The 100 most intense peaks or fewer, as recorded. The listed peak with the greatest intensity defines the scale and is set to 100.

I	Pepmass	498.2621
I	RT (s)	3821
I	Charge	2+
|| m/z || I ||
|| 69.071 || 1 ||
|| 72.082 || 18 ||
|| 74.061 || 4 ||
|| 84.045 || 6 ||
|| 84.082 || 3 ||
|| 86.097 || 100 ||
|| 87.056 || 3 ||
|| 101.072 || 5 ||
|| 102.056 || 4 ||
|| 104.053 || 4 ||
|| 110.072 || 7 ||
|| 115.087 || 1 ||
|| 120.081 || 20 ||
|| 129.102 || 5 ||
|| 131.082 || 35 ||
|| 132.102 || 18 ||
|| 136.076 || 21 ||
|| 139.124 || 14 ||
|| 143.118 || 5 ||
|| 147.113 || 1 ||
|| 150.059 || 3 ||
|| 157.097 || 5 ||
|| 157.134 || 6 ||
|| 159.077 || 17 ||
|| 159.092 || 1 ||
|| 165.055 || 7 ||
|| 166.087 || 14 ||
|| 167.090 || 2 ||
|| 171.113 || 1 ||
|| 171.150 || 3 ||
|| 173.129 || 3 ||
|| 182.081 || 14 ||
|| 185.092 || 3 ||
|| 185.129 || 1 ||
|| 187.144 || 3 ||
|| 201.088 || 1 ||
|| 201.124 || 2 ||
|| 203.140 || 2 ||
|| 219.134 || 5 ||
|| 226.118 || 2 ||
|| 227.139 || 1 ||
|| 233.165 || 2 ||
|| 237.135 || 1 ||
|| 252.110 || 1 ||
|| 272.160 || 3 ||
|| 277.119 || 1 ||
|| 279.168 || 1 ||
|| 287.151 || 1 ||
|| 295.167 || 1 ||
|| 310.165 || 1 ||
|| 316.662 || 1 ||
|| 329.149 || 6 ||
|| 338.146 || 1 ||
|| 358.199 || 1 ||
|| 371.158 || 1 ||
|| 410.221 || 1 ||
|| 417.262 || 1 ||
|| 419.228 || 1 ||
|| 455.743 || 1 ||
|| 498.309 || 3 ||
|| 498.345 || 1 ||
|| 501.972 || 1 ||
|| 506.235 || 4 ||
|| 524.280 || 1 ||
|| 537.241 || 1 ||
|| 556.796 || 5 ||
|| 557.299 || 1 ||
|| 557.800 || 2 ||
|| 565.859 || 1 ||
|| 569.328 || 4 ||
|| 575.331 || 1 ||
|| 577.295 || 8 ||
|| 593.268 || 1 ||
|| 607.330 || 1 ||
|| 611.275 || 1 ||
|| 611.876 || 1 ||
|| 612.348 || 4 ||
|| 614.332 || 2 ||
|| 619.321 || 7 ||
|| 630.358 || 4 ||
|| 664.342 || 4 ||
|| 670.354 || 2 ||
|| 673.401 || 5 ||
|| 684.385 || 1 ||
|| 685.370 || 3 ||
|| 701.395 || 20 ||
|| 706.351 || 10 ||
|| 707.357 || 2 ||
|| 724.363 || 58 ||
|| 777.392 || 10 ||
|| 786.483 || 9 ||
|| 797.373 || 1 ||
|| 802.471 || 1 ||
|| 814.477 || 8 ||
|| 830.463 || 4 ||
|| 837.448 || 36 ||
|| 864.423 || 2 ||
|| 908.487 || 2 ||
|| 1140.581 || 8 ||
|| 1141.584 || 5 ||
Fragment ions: 86.097 imm L/I, 724.363 y6, 837.448 y7, 131.082 a2, 120.081 imm F, 132.102 y1, 159.077 b2, 777.392 b7, 706.351 y6-H2O, 577.295 y5, 157.134 int(AI-CO), 219.134 y2, 506.235 int(FRSD), 272.160 b3, 707.357 y6-H2O isotope, 864.423 b8, 908.487 y8, 201.124 y2-H2O, 185.129 int(AI), 419.228 b4, 410.221 y7-H2O²⁺, 575.331 b5, 417.262 int(IFR)
Rank 1: SAIFRSDSL 0.99
Modified residues: none
Calculated mass: 994.5084 Da
Precursor mass error: +1.3 ppm
Cleavages seen: 7 of 8
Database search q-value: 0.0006
From protein: Protein FAM83H (FAM83H, Q6ZRV2)
Protein positions: 1091-1099
Measured neutral mass: 994.510 Da
Order taken from the database: S6-D7

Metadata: Material from Homo sapiens was analysed. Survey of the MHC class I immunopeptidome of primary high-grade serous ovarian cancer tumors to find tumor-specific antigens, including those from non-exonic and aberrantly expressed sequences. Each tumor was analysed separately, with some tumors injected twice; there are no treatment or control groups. Sample conditions: material: ovarian tumor tissue; clinical group: high-grade serous ovarian carcinoma; extract: MHC class I immunoprecipitated peptides (W6/32). The analysis was done without digesting the sample with a protease. MS used: Q Exactive HF.